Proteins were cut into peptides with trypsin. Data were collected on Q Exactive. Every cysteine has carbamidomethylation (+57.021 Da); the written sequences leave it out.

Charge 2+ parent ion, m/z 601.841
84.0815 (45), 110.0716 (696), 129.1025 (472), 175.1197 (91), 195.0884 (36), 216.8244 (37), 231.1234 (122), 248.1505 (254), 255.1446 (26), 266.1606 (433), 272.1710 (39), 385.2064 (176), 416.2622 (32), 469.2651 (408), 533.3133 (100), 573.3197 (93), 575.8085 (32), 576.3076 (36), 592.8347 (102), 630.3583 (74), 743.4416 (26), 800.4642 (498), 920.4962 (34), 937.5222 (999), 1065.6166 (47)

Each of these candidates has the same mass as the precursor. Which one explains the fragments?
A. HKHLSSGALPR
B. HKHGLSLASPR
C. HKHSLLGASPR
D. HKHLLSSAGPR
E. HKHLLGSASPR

Choice B, HKHGLSLASPR.

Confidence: secure
Marked peaks: 84.0815 immonium K-NH3 | 110.0716 immonium H | 175.1197 y1 | 195.0884 int HG | 248.1505 b2-H2O | 255.1446 y2-NH3 | 266.1606 b2 | 272.1710 y2 | 385.2064 b3-H2O | 469.2651 y9^2 | 533.3133 y10^2 | 592.8347 prec-H2O^2 | 630.3583 y6 | 743.4416 y7 | 800.4642 y8 | 920.4962 y9-NH3 | 937.5222 y9 | 1065.6166 y10